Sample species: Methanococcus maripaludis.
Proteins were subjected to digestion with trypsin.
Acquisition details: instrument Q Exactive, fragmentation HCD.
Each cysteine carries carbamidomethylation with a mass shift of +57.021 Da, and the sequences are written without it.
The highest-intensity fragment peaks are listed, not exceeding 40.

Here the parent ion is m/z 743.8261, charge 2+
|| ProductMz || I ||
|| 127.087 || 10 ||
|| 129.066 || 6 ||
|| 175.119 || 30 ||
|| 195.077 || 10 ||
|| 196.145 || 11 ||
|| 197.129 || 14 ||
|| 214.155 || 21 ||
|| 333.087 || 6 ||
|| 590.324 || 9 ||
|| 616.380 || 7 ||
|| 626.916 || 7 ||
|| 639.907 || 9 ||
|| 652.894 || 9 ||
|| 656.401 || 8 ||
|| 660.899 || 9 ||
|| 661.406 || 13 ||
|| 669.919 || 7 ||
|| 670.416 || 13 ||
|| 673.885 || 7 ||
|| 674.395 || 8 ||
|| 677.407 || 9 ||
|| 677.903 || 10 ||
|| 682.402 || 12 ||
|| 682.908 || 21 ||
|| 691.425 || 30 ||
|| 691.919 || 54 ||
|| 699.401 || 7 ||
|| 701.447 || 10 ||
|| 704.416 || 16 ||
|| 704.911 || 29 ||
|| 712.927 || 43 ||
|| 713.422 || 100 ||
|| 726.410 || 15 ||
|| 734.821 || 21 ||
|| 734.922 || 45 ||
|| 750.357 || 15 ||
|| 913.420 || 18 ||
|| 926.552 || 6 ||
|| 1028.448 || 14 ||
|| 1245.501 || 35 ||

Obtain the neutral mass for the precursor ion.
It is 1485.638 Da, since (m/z − 1.00728) × 2 gives that value.

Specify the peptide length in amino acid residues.
Number of residues: 12.

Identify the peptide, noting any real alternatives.
* QIGCDYCTNSIR 99%

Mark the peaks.
1245.501 = y10+ | 175.119 = y1+ | 734.821 = precursor-H2O++ | 214.155 = a2+ | 913.420 = y7+ | 750.357 = y6+ | 1028.448 = y8+ | 590.324 = y5+ | 333.087 = internal GCD

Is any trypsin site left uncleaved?
No, none.

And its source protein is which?
Methanogenesis marker radical SAM protein (HNP85_001269, A0A8T4H2Y9), residues 70 to 81 (not unique: other genes encoding it, 9).